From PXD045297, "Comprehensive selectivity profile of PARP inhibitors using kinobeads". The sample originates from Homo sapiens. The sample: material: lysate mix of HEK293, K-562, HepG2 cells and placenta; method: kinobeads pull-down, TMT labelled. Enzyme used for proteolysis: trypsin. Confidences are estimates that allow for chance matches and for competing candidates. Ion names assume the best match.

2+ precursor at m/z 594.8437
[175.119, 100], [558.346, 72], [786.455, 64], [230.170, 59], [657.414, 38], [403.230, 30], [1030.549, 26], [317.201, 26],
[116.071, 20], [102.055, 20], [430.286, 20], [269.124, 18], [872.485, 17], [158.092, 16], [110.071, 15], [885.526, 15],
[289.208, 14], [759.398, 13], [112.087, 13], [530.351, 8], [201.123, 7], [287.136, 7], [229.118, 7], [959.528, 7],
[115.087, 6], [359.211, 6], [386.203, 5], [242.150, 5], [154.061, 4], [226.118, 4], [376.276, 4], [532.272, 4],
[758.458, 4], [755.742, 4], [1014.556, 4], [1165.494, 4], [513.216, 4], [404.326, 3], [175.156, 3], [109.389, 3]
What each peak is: {"102.055": "imm E", "112.087": "imm R-NH3", "158.092": "y1-NH3", "175.119": "y1", "201.123": "int VE-CO", "229.118": "int VE", "230.170": "cleaved tag", "242.150": "int LQ", "287.136": "y2-NH3", "289.208": "a1", "317.201": "b1", "386.203": "y3-NH3", "403.230": "y3", "430.286": "b2", "530.351": "a3", "532.272": "y4", "558.346": "b3", "657.414": "b4", "758.458": "a5", "759.398": "y6", "786.455": "b5", "872.485": "y7", "885.526": "b6", "1014.556": "b7"}
Proposed sequence: (tmt)-SLQVEVER
Probability: 99%
PTMs: a TMT 6/10/11-plex tag on the N-terminus | Mass error: +1.3 ppm | Bond coverage: 7 of 7 | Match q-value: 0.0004 | Cleavage: one end was not made by the enzyme | Residues the ladder does not order: none